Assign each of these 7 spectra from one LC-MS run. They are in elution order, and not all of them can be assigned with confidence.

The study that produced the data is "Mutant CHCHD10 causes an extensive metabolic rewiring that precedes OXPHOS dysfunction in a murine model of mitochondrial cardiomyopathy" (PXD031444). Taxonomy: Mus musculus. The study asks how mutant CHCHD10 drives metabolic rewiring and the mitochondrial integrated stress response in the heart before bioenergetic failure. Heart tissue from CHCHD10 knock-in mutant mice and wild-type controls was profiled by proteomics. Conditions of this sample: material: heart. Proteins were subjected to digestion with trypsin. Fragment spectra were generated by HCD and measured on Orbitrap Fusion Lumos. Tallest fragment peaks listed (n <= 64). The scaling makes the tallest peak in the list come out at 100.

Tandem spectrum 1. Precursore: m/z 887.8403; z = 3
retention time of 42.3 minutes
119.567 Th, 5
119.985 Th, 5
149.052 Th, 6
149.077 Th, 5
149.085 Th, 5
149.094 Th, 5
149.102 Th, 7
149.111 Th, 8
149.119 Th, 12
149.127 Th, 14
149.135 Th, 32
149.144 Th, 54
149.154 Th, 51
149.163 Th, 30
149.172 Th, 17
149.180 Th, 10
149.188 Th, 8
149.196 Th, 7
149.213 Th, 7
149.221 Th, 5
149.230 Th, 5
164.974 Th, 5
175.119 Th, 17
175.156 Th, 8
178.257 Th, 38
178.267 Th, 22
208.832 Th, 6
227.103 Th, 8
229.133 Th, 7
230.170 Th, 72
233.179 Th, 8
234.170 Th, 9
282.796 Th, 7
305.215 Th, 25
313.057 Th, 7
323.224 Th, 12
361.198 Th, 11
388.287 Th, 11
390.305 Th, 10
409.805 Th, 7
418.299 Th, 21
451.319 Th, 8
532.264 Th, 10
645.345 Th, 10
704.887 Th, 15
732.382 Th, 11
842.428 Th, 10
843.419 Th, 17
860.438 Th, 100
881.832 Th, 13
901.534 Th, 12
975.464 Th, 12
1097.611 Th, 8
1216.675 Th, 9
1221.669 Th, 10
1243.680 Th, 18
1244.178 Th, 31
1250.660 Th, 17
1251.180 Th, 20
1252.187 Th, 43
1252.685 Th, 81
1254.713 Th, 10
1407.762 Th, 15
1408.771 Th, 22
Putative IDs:
#1 (tmtpro)-LK(tmtpro)NSSDK(tmtpro)DQSLGNWR with an M+1 precursor, probability 85%
#2 (tmtpro)-LK(tmtpro)N(deam)SSDK(tmtpro)DQSLGNWR, probability 10%
The extra dalton could be deamidation or an isotope peak.
Formula: C97[13C]21H193N27[15N]6O35; Theoretical neutral mass: 2659.4863 Da; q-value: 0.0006
Fragment assignments, assuming the first:
  860.44 y7
  305.22 whole tag
  1408.77 y9 M+1
  418.30 b1
  843.42 y7-NH3
  175.12 y1
  1407.76 y9
  881.83 prec-NH3^3
  975.46 y8
  361.20 y2
  732.38 y6
  532.26 y4
  645.35 y5
  390.31 a1
  842.43 y7-H2O

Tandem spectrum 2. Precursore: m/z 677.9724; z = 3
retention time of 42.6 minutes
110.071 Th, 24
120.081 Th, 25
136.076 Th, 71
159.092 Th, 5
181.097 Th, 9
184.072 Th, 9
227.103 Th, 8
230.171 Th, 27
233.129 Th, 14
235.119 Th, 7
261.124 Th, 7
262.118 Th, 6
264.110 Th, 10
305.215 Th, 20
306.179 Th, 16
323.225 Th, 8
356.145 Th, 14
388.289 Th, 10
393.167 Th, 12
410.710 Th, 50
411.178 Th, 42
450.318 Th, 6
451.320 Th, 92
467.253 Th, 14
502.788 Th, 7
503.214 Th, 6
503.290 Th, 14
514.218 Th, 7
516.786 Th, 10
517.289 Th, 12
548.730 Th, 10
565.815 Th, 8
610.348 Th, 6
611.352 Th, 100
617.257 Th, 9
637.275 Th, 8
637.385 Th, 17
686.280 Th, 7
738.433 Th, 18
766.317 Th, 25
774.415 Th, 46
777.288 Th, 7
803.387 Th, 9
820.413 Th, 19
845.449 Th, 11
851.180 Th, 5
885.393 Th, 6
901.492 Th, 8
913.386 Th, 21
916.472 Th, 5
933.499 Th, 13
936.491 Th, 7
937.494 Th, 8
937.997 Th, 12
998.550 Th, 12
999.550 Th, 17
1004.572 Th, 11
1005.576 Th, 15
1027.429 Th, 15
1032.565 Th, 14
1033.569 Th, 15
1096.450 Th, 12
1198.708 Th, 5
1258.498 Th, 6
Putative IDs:
#1 SWHPEEFNC(cam)AYC(cam)K(tmtpro), probability 99%
Formula: C84[13C]7H127N21[15N]2O26S2; Theoretical neutral mass: 2030.8940 Da; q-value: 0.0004
Fragment assignments:
  611.35 y2
  451.32 y1
  136.08 imm Y
  774.42 y3
  411.18 b3
  120.08 imm F
  766.32 b6
  110.07 imm H
  913.39 b7
  305.22 whole tag
  306.18 y2^2
  1027.43 b8
  356.15 internal-PEE
  393.17 b3-H2O
  845.45 y4
  617.26 internal-PEEFN
  227.10 internal-PE
  637.28 b5
  514.22 b8^2
  777.29 internal-PEEFNC(cam)
  235.12 internal-HP
  262.12 internal-FN
  1258.50 b10
  885.39 a7
  503.21 internal-PEEF
  159.09 imm W

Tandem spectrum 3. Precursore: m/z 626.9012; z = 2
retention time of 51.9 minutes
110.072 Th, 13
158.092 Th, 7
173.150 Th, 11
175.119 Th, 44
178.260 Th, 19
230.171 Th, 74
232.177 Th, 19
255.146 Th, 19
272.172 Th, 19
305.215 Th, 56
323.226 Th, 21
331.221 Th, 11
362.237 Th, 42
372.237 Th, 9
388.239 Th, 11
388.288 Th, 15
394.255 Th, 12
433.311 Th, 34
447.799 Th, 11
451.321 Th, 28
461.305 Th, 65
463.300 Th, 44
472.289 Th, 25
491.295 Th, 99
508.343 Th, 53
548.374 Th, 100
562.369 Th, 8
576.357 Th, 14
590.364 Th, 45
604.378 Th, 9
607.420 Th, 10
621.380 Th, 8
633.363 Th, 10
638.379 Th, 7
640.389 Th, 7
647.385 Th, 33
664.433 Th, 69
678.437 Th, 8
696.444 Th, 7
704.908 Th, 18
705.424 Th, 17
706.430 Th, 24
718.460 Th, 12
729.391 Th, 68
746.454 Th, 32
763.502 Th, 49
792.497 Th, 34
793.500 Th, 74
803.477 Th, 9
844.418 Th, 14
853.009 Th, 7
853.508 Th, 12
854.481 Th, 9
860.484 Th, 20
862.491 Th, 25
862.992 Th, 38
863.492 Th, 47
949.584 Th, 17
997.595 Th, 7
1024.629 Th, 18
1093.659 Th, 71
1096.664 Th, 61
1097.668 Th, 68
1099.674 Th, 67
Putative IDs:
#1 K(tmtpro)GGGTPK(tmtpro), probability 75%
#2 (tmtpro)-KGGGTPK(tmtpro), probability 5%
Localization is not certain.
Fragment assignments, assuming the first:
  548.37 y2
  305.22 whole tag
  433.31 y1-H2O
  451.32 y1
  705.42 b5
  604.38 b4

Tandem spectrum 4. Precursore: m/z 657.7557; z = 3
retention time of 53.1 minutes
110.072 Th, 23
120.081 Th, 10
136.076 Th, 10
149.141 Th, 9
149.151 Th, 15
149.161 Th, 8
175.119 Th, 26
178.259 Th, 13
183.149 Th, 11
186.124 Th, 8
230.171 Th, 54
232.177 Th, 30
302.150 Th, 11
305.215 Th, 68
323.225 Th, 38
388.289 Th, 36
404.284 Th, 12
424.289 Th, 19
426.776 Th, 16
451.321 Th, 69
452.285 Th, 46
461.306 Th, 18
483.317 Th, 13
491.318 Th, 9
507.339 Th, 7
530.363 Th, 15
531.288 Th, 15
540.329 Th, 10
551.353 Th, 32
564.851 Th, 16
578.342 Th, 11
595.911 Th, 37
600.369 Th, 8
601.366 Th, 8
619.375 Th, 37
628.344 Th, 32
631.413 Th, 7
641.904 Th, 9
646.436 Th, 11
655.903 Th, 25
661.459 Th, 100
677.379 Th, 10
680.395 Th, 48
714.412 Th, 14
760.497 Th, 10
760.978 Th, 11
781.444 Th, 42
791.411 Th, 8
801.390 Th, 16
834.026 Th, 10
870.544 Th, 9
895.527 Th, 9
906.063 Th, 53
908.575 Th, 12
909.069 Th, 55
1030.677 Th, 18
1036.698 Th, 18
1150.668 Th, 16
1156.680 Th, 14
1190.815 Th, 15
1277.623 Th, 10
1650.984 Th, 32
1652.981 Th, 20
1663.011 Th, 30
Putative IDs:
#1 (tmtpro)-FVETPK(tmtpro)PIK(tmtpro), probability 99%
Formula: C75[13C]21H158N14[15N]6O22; Theoretical neutral mass: 1970.2386 Da; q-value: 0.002; Peptide ends: one end was not made by the enzyme
Fragment assignments:
  661.46 y3
  451.32 y1
  305.22 whole tag
  680.40 b3
  452.29 b1
  781.44 b4
  595.91 y5^2
  551.35 b2
  655.90 b6^2
  424.29 a1
  1190.82 y5
  646.44 y6^2
  760.98 b8^2
  120.08 imm F
  760.50 y8^2
  631.41 internal-TPK(tmtpro)

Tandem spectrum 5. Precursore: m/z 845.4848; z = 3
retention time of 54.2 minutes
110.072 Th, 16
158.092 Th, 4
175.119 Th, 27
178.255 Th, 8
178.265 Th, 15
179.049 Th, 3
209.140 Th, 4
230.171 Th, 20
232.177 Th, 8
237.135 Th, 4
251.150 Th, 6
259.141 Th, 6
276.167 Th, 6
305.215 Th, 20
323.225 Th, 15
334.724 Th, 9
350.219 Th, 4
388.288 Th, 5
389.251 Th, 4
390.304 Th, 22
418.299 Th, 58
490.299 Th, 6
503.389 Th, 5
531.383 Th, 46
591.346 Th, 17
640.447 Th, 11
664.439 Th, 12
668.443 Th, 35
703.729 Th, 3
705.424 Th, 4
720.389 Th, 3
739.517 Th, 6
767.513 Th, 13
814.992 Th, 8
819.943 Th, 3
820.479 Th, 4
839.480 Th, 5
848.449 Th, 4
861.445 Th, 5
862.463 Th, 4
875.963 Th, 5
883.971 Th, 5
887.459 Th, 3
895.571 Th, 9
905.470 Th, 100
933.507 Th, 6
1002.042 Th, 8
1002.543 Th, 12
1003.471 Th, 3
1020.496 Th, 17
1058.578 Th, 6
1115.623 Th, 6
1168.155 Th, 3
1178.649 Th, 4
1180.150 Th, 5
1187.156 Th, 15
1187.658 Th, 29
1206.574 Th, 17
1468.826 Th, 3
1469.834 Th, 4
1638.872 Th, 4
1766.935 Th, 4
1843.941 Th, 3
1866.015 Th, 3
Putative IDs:
#1 (tmtpro)-LIHVQK(tmtpro)WN(deam)GQETTLTR with an M+1 precursor, probability 90%
Formula: C101[13C]14H187N27[15N]4O32; Theoretical neutral mass: 2532.4310 Da
Fragment assignments:
  905.47 y8
  418.30 b1
  531.38 b2
  668.44 b3
  175.12 y1
  390.30 a1
  305.22 whole tag
  591.35 y5
  1206.57 y10
  1020.50 y9
  110.07 imm H
  767.51 b4
  1002.54 y14^2 M+1
  664.44 b6^2
  640.45 a3
  334.72 b3^2
  895.57 b5
  814.99 b8^2
  1002.04 y14^2
  490.30 y4
  1058.58 y15^2
  933.51 y13^2
  259.14 y2-NH3
  251.15 internal-IH
  276.17 y2
  739.52 a4
  883.97 y12^2
  503.39 a2
  839.48 prec-NH3^3
  158.09 y1-NH3
  350.22 internal-IHV
  1766.94 y12
  1638.87 y11
  389.25 y3
  209.14 internal-HV-CO
  848.45 y7
  237.14 internal-HV
  1866.02 y13
  1003.47 y9-NH3
  887.46 y8-H2O
  819.94 y11^2
  720.39 y6

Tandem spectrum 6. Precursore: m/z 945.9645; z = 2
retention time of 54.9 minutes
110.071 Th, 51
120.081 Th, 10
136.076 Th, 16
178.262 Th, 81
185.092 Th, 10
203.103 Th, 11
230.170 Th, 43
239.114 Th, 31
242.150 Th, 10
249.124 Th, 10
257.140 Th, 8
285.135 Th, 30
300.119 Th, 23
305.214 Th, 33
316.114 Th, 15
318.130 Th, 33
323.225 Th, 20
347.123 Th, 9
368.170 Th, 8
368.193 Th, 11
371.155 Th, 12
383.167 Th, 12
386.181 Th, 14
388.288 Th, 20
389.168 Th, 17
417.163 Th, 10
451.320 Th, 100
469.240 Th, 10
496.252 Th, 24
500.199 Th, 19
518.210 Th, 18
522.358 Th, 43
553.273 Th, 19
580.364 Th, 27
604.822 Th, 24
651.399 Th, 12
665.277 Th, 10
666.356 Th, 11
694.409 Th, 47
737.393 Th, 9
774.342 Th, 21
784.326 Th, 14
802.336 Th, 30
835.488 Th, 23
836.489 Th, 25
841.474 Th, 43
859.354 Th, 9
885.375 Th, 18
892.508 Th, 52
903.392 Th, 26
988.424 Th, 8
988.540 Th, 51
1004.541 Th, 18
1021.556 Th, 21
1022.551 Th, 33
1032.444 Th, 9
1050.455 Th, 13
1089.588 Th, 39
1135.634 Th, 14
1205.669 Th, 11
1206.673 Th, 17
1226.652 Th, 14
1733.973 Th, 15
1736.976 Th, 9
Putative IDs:
#1 TTDAEFHTFFNEK(tmtpro), probability 99%
Formula: C80[13C]7H124N18[15N]2O27; Theoretical neutral mass: 1889.9120 Da; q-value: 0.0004
Fragment assignments:
  451.32 y1
  988.54 y5
  110.07 imm H
  694.41 y3
  841.47 y4
  1089.59 y6
  318.13 b3
  305.21 whole tag
  239.11 internal-HT
  802.34 b7
  285.14 internal-FH
  580.36 y2
  903.39 b8
  604.82 y7-H2O^2
  300.12 b3-H2O
  774.34 a7
  500.20 b5-H2O
  885.38 b8-H2O
  518.21 b5
  389.17 b4
  316.11 internal-DAE
  386.18 internal-FHT
  784.33 b7-H2O
  1226.65 y7
  1050.46 b9
  371.16 b4-H2O
  203.10 b2
  120.08 imm F
  185.09 b2-H2O
  665.28 b6
  417.16 internal-TDAE
  249.12 internal-TF
  1032.44 b9-H2O
  368.17 internal-FHT-H2O
  257.14 internal-FH-CO

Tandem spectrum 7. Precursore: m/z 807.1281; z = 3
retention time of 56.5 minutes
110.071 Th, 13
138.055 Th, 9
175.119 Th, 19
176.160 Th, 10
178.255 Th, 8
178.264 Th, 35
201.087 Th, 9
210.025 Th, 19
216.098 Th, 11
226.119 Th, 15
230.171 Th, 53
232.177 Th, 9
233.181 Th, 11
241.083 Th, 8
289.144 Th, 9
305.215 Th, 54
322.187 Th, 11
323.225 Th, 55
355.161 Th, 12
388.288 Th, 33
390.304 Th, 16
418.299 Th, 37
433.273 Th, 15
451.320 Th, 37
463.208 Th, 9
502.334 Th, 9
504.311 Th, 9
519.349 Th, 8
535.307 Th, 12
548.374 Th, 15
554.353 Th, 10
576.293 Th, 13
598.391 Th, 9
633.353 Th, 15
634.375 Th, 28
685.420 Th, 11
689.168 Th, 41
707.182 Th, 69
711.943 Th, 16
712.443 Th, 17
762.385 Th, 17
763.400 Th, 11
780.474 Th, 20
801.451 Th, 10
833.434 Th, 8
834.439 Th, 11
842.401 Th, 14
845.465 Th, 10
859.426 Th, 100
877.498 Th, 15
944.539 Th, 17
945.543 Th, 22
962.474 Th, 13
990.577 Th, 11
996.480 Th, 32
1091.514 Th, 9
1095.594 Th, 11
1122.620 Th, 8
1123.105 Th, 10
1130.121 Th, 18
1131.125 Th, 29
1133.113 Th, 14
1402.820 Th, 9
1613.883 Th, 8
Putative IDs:
#1 (tmtpro)-ITASEALK(tmtpro)HPWIC(cam)QR with an M+1 precursor, probability 99%
Formula: C96[13C]14H178N26[15N]4O28S; Theoretical neutral mass: 2417.3499 Da; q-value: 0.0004
Fragment assignments:
  859.43 y6
  305.22 whole tag
  418.30 b1
  996.48 y7
  780.47 b9^2
  175.12 y1
  712.44 b8^2 M+1
  711.94 b8^2
  390.30 a1
  877.50 b6
  842.40 y6-NH3
  576.29 y4
  110.07 imm H
  990.58 b7
  463.21 y3
  1122.62 b14^2
  519.35 b2